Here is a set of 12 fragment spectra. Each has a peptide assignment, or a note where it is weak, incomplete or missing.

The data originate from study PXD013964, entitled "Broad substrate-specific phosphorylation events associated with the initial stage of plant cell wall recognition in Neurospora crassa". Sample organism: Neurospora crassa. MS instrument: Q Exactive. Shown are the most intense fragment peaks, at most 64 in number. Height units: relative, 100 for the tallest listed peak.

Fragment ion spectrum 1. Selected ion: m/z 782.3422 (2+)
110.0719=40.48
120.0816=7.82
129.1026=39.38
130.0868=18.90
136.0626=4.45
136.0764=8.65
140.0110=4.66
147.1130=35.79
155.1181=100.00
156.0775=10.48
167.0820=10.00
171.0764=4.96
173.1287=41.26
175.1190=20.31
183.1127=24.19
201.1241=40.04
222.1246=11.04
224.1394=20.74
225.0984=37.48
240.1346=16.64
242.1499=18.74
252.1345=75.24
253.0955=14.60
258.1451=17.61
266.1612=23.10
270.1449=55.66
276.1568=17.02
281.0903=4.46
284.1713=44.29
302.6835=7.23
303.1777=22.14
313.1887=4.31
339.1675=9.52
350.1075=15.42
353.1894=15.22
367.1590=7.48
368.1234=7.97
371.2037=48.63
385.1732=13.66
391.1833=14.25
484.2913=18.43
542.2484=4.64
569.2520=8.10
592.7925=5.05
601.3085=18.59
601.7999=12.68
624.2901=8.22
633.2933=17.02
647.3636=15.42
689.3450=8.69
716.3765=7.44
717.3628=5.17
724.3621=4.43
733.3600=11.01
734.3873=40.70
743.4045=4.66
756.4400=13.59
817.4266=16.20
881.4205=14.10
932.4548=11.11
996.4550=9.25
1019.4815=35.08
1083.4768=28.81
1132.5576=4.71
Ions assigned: 147.1130 [y1 +K], 284.1713 [y2 +H], 371.2037 [y3 +S], 484.2913 [y4 +L], 647.3636 [y5 +Y], 734.3873 [y6 +S], 881.4205 [y7 +M(+15.99)], 996.4550 [y8 +D], 1083.4768 [y9 +S], 542.2484 [y9^2], 201.1241 [b2 +IS], 368.1234 [b3 +S(+79.97)], 129.1026 [y1-H2O], 130.0868 [y1-NH3], 266.1612 [y2-H2O], 353.1894 [y3-H2O], 716.3765 [y6-H2O], 717.3628 [y6-NH3], 817.4266 [y7-CH4SO], 932.4548 [y8-CH4SO], 1019.4815 [y9-CH4SO], 1132.5576 [y10-CH4SO], 633.2933 [y11-H3PO4^2], 183.1127 [b2-H2O], 270.1449 [b3-H3PO4], 350.1075 [b3-H2O], 173.1287 [a2], 733.3600 [parent-H3PO4^2], 225.0984 [internal SH], 253.0955 [internal S(+79.97)I-CO], 281.0903 [internal S(+79.97)I], 110.0719 [immonium H], 136.0764 [immonium Y]
Best candidate: ISS(+79.97)ISDM(+15.99)SYLSHK
Match confidence: 95%
PTMs: phosphorylation on S3 and oxidation on M7; Calculated monoisotopic mass: 1562.6688 Da; Error: +0.7 ppm; Order not fixed by the main ion series: I1-S2

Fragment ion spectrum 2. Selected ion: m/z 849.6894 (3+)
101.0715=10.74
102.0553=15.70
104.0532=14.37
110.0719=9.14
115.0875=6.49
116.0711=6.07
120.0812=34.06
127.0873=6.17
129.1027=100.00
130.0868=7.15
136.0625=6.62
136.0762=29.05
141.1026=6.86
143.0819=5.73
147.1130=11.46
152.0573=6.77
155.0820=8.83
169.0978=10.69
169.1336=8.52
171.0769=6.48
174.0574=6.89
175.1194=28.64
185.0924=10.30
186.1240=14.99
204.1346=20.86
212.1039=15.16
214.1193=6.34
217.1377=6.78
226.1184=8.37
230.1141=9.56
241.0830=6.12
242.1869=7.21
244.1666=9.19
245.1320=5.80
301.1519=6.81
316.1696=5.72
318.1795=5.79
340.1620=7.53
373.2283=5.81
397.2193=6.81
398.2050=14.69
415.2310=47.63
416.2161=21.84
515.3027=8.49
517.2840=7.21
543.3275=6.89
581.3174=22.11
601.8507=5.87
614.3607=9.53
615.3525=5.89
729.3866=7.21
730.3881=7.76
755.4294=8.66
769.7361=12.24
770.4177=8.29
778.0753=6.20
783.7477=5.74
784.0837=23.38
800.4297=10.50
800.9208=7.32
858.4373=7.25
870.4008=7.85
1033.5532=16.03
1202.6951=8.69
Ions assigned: no assignments
Best candidate: not identified

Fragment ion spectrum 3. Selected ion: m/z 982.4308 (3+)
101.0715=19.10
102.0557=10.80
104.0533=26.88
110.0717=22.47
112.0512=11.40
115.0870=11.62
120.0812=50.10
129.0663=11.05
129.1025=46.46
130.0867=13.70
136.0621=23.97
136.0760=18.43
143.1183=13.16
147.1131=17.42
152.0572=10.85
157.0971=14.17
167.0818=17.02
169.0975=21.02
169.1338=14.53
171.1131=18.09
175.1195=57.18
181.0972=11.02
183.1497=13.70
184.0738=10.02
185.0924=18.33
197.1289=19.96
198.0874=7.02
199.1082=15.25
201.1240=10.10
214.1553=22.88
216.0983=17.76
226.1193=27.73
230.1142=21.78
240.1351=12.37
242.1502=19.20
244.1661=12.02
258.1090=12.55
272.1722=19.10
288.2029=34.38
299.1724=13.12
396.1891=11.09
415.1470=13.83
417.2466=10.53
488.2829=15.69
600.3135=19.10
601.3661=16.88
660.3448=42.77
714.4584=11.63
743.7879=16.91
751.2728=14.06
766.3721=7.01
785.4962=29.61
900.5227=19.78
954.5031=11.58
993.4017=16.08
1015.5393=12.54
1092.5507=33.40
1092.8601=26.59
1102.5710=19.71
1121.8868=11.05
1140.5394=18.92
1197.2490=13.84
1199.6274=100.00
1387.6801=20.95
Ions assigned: 175.1195 [y1 +R], 288.2029 [y2 +I], 417.2466 [y3 +E], 488.2829 [y4 +A], 601.3661 [y5 +L], 714.4584 [y6 +L], 785.4962 [y7 +A], 900.5227 [y8 +D], 1015.5393 [y9 +D], 1102.5710 [y10 +S], 1199.6274 [y11 +P], 600.3135 [y11^2], 1387.6801 [y13 +GM], 199.1082 [b2 +TP], 751.2728 [b6], 993.4017 [b8 +LE], 181.0972 [b2-H2O], 396.1891 [b4-H3PO4], 766.3721 [b7-H3PO4], 171.1131 [a2], 415.1470 [internal PSDD], 101.0715 [immonium Q], 102.0557 [immonium E], 104.0533 [immonium M]
Best candidate: TPS(+79.97)QQELEMTNM(+15.99)AGMPSDDALLAEIR via the M+1 peak
Match confidence: 55%
Other contenders: TPS(+79.97)QQELEM(+15.99)TNMAGMPSDDALLAEIR via the M+1 peak (25%); T(+79.97)PSQQELEM(+15.99)TNMAGMPSDDALLAEIR via the M+1 peak (15%)

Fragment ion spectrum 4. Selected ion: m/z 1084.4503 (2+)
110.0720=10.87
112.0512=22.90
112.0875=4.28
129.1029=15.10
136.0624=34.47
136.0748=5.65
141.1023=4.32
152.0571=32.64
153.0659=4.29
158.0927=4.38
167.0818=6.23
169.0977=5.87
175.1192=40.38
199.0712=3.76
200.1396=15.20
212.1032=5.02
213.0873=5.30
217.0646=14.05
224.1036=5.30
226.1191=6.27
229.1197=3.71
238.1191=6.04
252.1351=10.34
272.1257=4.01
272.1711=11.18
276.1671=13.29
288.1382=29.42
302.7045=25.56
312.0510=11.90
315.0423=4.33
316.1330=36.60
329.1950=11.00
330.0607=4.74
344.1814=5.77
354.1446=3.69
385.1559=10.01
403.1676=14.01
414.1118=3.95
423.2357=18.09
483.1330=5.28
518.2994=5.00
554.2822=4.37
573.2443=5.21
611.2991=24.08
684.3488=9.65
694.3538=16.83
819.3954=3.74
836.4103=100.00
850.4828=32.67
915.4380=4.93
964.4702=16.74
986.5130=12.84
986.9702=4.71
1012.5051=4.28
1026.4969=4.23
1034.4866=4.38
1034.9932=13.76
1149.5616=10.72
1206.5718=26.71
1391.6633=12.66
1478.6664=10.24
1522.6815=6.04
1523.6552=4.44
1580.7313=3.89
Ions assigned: 175.1192 [y1 +R], 276.1671 [y2 +T], 423.2357 [y3 +F], 554.2822 [y4 +M], 611.2991 [y5 +G], 836.4103 [y7 +PQ], 964.4702 [y8 +Q], 1149.5616 [y10 +GQ], 1206.5718 [y11 +G], 1391.6633 [y13 +GQ], 315.0423 [b2 +M(+15.99)S(+79.97)], 414.1118 [b3 +V], 158.0927 [y1-NH3], 217.0646 [b2-H3PO4], 316.1330 [b3-H3PO4], 403.1676 [b4-H3PO4], 483.1330 [b4-H2O], 226.1191 [internal QP], 112.0875 [immonium R-NH3]
Best candidate: M(+15.99)S(+79.97)VSSTSGQGGQQPQGMFTR via the M+1 peak
Match confidence: 95%
PTMs: oxidation on M1 and phosphorylation on S2; Calculated monoisotopic mass: 2165.8871 Da; Order not fixed by the main ion series: M1-S2, S4-S7, G8-Q9, G11-Q12, P14-Q15

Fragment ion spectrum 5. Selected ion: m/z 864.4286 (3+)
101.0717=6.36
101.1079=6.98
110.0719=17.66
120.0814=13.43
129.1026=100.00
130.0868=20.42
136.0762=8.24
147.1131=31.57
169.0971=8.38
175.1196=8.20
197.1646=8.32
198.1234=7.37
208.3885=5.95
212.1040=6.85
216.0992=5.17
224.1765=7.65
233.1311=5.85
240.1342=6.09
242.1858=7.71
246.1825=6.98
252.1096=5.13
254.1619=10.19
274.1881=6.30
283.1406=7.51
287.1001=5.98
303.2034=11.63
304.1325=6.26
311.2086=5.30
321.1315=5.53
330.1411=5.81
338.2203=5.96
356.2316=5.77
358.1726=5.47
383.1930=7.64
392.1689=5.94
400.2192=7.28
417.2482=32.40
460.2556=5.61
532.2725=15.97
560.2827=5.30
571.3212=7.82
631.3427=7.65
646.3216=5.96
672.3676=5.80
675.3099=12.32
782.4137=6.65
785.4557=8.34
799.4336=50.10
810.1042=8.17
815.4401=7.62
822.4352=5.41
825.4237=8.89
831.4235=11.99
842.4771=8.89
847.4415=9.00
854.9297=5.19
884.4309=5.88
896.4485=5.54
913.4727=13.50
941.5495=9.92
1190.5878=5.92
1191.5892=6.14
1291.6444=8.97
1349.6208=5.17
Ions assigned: no assignments
Best candidate: unknown

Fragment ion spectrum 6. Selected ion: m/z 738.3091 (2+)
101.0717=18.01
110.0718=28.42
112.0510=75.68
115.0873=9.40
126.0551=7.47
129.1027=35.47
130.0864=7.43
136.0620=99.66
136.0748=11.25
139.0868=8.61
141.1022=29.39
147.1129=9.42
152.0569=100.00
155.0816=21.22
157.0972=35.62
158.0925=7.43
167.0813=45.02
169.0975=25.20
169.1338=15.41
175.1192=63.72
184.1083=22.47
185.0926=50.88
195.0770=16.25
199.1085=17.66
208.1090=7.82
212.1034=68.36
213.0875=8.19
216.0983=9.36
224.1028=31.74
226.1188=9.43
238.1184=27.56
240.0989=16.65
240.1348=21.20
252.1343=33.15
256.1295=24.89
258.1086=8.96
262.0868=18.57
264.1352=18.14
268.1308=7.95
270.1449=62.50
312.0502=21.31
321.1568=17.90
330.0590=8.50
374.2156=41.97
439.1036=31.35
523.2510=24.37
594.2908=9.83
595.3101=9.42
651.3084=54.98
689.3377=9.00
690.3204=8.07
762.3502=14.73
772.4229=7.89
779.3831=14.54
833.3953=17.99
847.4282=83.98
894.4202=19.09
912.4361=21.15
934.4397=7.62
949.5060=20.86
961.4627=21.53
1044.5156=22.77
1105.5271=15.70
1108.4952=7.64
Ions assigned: 175.1192 [y1 +R], 523.2510 [y5], 594.2908 [y6 +A], 651.3084 [y7 +G], 847.4282 [y9 +PV], 961.4627 [y10 +N], 1108.4952 [y11 +M(+15.99)], 158.0925 [y1-NH3], 1044.5156 [y11-CH4SO], 270.1449 [b3-H3PO4], 689.3377 [parent-H3PO4^2], 216.0983 [internal GAS]
Best candidate: S(+79.97)SLM(+15.99)NPVGASSSSR
Match confidence: 45%
Other contenders: SS(+79.97)LM(+15.99)NPVGASSSSR (45%)

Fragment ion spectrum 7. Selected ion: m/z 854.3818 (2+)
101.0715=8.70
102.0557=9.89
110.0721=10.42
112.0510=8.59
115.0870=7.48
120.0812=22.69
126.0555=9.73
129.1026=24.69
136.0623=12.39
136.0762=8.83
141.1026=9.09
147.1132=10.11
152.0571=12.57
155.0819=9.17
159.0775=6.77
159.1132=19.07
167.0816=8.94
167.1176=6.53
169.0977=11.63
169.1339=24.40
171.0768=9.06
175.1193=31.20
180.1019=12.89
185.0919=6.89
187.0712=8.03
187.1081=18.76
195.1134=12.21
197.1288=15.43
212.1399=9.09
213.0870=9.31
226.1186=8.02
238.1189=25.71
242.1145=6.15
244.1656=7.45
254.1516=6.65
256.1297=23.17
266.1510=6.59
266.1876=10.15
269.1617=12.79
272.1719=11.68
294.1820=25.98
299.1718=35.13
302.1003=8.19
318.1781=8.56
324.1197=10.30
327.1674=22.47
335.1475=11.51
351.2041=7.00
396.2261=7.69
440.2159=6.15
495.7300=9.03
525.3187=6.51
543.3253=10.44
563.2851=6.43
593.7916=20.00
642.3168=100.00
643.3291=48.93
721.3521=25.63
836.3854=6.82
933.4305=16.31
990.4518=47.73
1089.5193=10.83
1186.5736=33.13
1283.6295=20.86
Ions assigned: 175.1193 [y1 +R], 335.1475 [y2 +C(+57.02)], 721.3521 [y5 +C(+57.02)LI], 836.3854 [y6 +D], 933.4305 [y7 +P], 990.4518 [y8 +G], 495.7300 [y8^2], 1089.5193 [y9 +V], 1186.5736 [y10 +P], 593.7916 [y10^2], 1283.6295 [y11 +P], 642.3168 [y11^2], 187.1081 [b2 +SV], 169.0977 [b2-H2O], 256.1297 [b3-H3PO4], 327.1674 [b4-H3PO4], 159.1132 [a2], 155.0819 [internal GP], 167.1176 [internal PP-CO], 169.1339 [internal PV-CO], 185.0919 [internal PD-CO], 195.1134 [internal PP], 197.1288 [internal PV], 213.0870 [internal PD], 254.1516 [internal PVG], 266.1510 [internal APP], 294.1820 [internal PPV], 351.2041 [internal PPVG], 563.2851 [internal PPVGPD]
Best candidate: SVS(+79.97)APPVGPDC(+57.02)LIC(+57.02)R
Match confidence: 90%
Other contenders: S(+79.97)VSAPPVGPDC(+57.02)LIC(+57.02)R (5%)
PTMs: phosphorylation on S3, carbamidomethylation on C11 and carbamidomethylation on C14; Calculated monoisotopic mass: 1706.7521 Da; Error: -1.8 ppm; Order not fixed by the main ion series: S1-V2, S3-A4, C11-I13

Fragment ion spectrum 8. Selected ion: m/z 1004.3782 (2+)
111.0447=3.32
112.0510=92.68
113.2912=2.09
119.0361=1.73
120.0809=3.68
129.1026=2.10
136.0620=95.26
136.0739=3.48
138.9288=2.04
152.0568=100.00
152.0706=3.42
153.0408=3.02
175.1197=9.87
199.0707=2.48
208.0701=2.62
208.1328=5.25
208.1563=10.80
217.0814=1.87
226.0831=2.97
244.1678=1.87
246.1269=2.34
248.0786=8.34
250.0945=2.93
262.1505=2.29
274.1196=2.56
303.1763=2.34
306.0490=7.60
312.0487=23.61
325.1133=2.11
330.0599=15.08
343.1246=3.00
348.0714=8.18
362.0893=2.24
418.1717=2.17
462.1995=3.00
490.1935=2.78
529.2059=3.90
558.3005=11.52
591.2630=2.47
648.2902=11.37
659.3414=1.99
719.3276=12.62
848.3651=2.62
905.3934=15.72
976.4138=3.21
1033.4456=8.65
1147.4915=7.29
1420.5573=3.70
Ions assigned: 175.1197 [y1 +R], 303.1763 [y2 +Q], 591.2630 [y4 +C(+57.02)Q], 648.2902 [y5 +G], 719.3276 [y6 +A], 848.3651 [y7 +E], 905.3934 [y8 +G], 976.4138 [y9 +A], 1033.4456 [y10 +G], 1147.4915 [y11 +N], 1420.5573 [y14 +GSE], 217.0814 [b2 +TD], 199.0707 [b2-H2O], 343.1246 [b4-H3PO4], 490.1935 [b5-H3PO4], 120.0809 [immonium F]
Best candidate: TDS(+79.97)GFGSENGAGEAGC(+57.02)QQR
Match confidence: 65%
Other contenders: TDSGFGS(+79.97)ENGAGEAGC(+57.02)QQR (25%); T(+79.97)DSGFGSENGAGEAGC(+57.02)QQR (10%)

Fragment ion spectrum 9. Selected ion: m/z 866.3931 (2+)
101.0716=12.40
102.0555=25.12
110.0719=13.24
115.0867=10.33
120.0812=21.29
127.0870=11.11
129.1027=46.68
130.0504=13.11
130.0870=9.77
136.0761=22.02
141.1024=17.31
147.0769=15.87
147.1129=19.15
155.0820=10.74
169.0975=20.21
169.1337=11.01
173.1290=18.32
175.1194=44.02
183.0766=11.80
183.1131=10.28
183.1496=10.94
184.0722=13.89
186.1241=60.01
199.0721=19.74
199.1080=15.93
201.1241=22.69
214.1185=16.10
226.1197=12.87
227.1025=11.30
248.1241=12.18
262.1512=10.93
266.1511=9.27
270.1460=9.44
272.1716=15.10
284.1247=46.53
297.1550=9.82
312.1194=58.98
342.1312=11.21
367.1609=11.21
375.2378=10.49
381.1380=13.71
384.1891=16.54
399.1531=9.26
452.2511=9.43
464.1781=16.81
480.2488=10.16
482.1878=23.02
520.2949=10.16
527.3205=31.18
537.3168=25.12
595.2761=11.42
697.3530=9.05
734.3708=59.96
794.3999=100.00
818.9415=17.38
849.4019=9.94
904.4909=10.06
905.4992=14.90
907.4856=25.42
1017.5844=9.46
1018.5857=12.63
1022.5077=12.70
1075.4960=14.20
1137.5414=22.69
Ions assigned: 175.1194 [y1 +R], 272.1716 [y2 +P], 537.3168 [y5 +PPA], 697.3530 [y6 +C(+57.02)], 794.3999 [y7 +P], 907.4856 [y8 +I], 1022.5077 [y9 +D], 1137.5414 [y10 +D], 201.1241 [b2 +SL], 520.2949 [y5-NH3], 183.1131 [b2-H2O], 270.1460 [b3-H3PO4], 384.1891 [b4-H3PO4], 173.1290 [a2], 266.1511 [internal PPA]
Best candidate: SLS(+79.97)NIDDIPC(+57.02)PPAPR
Match confidence: 85%
Other contenders: S(+79.97)LSNIDDIPC(+57.02)PPAPR (10%)
PTMs: phosphorylation on S3 and carbamidomethylation on C10; Calculated monoisotopic mass: 1730.7699 Da; Error: +1.0 ppm; Order not fixed by the main ion series: S1-L2, S3-I5, P11-A13

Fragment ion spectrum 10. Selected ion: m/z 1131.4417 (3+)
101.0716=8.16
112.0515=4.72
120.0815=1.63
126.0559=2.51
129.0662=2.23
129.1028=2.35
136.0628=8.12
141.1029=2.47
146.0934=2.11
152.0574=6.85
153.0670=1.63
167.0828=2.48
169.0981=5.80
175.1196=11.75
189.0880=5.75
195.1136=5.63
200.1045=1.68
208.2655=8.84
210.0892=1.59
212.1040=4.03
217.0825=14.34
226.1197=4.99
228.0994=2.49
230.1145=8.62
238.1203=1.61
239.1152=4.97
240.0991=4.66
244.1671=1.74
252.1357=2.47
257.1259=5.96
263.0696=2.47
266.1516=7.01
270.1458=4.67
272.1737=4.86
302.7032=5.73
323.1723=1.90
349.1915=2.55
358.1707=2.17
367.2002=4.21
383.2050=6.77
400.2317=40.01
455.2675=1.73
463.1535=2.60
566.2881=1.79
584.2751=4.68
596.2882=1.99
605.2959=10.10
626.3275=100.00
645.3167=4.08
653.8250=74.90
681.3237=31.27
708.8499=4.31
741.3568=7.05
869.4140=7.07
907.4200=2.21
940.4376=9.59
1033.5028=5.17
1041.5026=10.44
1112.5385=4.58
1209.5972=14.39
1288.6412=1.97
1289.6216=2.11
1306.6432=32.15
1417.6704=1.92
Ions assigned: no assignments
Best candidate: not identified

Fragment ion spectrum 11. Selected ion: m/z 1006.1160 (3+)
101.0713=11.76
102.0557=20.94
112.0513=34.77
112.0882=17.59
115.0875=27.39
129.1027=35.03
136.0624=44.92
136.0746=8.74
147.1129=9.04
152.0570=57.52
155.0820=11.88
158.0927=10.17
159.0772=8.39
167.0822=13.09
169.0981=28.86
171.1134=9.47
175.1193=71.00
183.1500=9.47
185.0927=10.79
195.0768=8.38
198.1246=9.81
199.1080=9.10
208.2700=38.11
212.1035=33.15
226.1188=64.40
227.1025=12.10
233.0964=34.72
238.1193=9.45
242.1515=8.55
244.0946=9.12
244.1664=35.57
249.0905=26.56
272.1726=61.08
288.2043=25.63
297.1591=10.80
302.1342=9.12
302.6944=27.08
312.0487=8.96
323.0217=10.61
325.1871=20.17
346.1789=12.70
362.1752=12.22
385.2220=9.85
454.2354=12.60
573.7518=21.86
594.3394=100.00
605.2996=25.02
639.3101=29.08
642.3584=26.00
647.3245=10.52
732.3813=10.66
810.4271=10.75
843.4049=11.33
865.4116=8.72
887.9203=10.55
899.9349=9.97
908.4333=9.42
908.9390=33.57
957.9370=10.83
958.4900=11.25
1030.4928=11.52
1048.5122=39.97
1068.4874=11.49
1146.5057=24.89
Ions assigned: no assignments
Best candidate: none found

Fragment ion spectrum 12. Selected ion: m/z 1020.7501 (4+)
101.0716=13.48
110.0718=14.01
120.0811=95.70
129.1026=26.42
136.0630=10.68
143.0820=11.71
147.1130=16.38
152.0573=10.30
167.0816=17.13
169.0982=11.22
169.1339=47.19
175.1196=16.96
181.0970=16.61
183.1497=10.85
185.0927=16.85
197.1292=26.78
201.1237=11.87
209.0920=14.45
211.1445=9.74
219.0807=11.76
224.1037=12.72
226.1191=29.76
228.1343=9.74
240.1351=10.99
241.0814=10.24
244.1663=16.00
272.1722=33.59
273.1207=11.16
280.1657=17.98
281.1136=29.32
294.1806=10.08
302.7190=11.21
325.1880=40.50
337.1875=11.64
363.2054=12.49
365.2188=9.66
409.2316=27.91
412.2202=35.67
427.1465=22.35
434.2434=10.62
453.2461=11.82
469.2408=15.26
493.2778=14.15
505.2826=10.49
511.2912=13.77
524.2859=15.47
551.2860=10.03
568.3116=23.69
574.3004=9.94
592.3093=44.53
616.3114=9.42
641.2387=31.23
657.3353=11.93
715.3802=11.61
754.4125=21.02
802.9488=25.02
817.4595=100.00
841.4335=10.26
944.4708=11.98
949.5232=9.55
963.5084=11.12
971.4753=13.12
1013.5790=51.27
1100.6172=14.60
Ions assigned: no assignments
Best candidate: unidentified